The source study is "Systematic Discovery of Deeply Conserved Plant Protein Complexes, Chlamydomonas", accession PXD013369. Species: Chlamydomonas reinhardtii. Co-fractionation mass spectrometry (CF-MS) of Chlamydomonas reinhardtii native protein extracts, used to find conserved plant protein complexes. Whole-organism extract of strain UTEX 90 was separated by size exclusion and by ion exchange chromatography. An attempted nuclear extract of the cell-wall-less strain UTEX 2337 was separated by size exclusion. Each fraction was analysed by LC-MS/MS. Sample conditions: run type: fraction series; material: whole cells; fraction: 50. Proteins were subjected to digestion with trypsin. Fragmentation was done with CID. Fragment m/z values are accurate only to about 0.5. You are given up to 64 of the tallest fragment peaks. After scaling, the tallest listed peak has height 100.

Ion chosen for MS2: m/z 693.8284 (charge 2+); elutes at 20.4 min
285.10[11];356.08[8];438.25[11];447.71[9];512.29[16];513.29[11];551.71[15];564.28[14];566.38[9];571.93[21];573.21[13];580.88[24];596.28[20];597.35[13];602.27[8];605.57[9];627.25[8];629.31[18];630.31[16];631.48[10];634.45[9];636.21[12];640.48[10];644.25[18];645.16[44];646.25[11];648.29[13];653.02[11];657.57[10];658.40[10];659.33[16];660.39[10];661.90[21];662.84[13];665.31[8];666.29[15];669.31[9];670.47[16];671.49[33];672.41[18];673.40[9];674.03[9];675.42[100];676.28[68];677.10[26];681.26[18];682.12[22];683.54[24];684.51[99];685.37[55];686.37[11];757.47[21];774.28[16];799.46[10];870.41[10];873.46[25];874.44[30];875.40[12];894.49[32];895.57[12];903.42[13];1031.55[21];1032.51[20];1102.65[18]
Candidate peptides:
#1 LLQEEDGDQSPR	99%
Modifications: none
Monoisotopic mass: 1385.6423 Da
Precursor error: -0.0 ppm
Bond coverage: 5 of 11
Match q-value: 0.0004
Peaks accounted for:
580.88 → y10++
596.28 → b5-NH3
602.27 → y5
659.33 → y6
684.51 → parent-H2O++
774.28 → y7
903.42 → y8